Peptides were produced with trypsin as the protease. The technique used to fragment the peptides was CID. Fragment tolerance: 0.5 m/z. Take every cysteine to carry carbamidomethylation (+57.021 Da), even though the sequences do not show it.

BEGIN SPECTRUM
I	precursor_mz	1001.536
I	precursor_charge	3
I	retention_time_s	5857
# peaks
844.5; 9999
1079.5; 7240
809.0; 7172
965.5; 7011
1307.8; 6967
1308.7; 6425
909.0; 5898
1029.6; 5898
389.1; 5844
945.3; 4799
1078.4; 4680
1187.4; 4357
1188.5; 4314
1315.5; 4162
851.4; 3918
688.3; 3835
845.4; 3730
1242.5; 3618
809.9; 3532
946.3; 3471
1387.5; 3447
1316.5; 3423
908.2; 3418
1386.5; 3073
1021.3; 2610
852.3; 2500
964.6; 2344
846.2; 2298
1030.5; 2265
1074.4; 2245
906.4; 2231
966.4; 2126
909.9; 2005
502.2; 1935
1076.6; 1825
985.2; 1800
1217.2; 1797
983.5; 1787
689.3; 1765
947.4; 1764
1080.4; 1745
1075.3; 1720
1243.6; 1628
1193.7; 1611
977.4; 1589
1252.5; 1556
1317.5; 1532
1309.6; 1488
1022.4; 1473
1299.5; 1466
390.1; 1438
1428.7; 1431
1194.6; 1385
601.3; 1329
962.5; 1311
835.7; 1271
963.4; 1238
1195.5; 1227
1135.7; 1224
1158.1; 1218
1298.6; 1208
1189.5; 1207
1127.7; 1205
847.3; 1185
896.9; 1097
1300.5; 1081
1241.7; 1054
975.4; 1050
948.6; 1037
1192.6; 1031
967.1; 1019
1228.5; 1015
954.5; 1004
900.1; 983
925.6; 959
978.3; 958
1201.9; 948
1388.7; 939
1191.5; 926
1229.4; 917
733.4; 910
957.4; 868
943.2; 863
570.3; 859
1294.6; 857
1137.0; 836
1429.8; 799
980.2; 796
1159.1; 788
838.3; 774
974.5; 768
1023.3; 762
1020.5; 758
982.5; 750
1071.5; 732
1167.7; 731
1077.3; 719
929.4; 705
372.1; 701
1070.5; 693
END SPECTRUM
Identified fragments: 372.1: y3-17 | 389.1: y3 | 390.1: y3 iso1 | 502.2: y4 | 601.3: y5 | 688.3: y6 | 689.3: y6 iso1 | 733.4: b13-18(2+) | 809.0: y15(2+) | 844.5: y16(2+) | 851.4: y7 | 852.3: y7 iso1 | 906.4: b16(2+) | 909.0: y17(2+) | 945.3: b8 | 946.3: b8 iso1 | 965.5: y18(2+) | 982.5: b18-18(2+) | 1021.3: y9 | 1022.4: y9 iso1 | 1029.6: y19(2+) | 1074.4: b9 | 1075.3: b9 iso1 | 1076.6: b20(2+) | 1078.4: y10 | 1079.5: y20(2+) | 1135.7: y21(2+) | 1158.1: b21(2+) | 1187.4: b10 | 1191.5: y11 | 1192.6: b22-18(2+) | 1217.2: y22(2+) | 1298.6: b24-18(2+) or b11-17 | 1307.8: b24(2+) | 1315.5: b11 or y24(2+) | 1386.5: b12 | 1428.7: b26(2+)
Candidate sequences:
#1 LMEPVYLVEIQAPEQALGGIYSVLNQK: 0.99
Modified residues: none
Calculated mass: 3001.5834 Da
Matched intensity: 55%
Bonds covered: 17 of 26
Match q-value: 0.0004
Stretches of unproven order: L1-V5, P13-A16, G19-I20, N25-Q26